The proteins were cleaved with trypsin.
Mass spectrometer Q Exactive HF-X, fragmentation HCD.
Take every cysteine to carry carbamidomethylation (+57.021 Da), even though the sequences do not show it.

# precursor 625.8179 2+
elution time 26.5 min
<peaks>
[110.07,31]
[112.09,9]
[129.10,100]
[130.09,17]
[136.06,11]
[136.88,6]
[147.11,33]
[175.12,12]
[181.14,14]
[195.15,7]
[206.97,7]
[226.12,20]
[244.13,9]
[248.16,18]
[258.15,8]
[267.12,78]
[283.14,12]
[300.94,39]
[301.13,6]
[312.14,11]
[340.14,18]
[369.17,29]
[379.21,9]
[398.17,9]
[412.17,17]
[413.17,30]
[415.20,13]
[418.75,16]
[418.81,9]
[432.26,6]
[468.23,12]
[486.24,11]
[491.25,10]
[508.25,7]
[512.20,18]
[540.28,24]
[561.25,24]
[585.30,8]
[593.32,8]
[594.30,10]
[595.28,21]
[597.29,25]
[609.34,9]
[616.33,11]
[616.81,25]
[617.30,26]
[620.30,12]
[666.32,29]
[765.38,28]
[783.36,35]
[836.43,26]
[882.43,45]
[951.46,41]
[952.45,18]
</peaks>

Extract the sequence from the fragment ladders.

Precursor record: m/z 625.8179 | charge 2+ | neutral mass 1249.621 Da.

From the C-terminus, the y series, with water plus one proton (19.018) as its origin:
y1 147.11: +128.09 = K
y2 248.16: +101.05 = T
y3 379.21: +131.05 = M
y4 508.25: +129.04 = E
y5 595.28: +87.03 = S
y6 666.32: +71.04 = A
y7 765.38: +99.06 = V
y8 836.43: +71.05 = A
y9 951.46: +115.03 = D
Last y ion to MH+: 299.17 = a gap (could be L/I + W, in either order)

Reading the b ions from the N-terminus, with a proton (1.007) as the start:
b ion 415.20: +414.19 = residues not identified by this step
b ion 486.24: +71.04 = A
b ion 585.30: +99.06 = V

These singly charged ions give only part of the sequence: (299.17 Da)DAVASEMTK.

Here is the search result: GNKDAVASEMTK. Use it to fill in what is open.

299.17 = GNK (calculated 299.159)
Peptide mass: 1249.597 Da (calculated).

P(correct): 0.99
Peak identities:
147.11 y1
248.16 y2
379.21 y3
508.25 y4
595.28 y5
666.32 y6
765.38 y7
836.43 y8
951.46 y9
540.28 y10++
415.20 b4
486.24 b5
585.30 b6
129.10 y1-H2O
130.09 y1-NH3
283.14 b3-NH3
398.17 b4-NH3
468.23 b5-H2O
616.81 prec-H2O++
617.30 prec-NH3++
258.15 VAS internal